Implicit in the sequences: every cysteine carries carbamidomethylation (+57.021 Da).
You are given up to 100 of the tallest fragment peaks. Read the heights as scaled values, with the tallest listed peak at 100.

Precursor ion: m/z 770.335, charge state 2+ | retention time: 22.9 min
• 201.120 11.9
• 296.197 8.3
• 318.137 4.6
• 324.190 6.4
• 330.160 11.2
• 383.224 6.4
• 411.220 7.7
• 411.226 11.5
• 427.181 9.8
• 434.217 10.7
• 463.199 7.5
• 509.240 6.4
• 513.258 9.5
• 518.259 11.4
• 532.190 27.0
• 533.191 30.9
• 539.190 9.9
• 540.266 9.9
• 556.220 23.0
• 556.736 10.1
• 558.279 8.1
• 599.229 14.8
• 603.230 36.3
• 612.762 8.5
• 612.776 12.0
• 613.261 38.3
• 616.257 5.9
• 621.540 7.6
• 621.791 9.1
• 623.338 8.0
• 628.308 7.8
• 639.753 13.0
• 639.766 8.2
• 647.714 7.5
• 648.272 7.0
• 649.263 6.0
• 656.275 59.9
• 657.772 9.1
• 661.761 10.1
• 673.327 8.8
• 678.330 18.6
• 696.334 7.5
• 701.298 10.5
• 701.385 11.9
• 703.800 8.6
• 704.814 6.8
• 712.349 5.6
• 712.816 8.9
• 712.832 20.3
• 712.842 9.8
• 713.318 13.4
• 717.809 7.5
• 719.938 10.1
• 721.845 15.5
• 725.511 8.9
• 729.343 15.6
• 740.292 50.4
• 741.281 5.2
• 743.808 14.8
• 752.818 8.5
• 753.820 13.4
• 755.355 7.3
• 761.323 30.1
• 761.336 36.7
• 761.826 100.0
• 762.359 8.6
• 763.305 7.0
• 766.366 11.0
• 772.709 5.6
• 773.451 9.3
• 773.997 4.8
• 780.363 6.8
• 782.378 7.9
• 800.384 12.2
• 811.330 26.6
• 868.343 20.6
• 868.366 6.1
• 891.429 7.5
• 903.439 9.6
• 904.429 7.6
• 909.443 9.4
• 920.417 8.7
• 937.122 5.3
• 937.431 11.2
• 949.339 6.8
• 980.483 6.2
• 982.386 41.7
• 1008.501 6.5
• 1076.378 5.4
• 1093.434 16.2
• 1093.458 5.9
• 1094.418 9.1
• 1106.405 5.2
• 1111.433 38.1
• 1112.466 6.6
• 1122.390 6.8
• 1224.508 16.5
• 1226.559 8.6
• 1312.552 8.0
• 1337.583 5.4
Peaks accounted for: 532.190 -> y3 | 603.230 -> y4 | 740.292 -> y5 | 811.330 -> y6 | 868.343 -> y7 | 982.386 -> y8 | 1111.433 -> y9 | 556.220 -> y9(2+) | 1224.508 -> y10 | 612.762 -> y10(2+) | 656.275 -> y11(2+) | 712.816 -> y12(2+) | 558.279 -> b5 | 729.343 -> b7 | 800.384 -> b8 | 937.431 -> b9 | 1093.434 -> y9-H2O | 1094.418 -> y9-NH3 | 703.800 -> y12-H2O(2+) | 411.226 -> b4-H2O | 540.266 -> b5-H2O | 782.378 -> b8-H2O | 920.417 -> b9-NH3 | 201.120 -> a2 | 909.443 -> a9 | 761.323 -> precursor-H2O(2+) | 761.826 -> precursor-NH3(2+) | 713.318 -> y12(2+) iso1
Peptide candidates:
1) DLSLENGAHAY[Phospho]NR (0.99)
Mods: phosphorylation on Y11
Monoisotopic mass: 1538.6515 Da
Intensity explained: 48%
Protein match: DNA (cytosine-5)-methyltransferase 1 (DNMT1, P26358)
Organism: Homo sapiens
Order taken from the database: Y11-R13

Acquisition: This one is from Homo sapiens. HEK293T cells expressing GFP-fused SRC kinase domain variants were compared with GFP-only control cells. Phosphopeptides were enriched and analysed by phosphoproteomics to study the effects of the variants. Conditions of this sample: strain: HEK293T; material: cell lysate; extract: TiO2 phosphopeptide enrichment. For digestion, trypsin was used.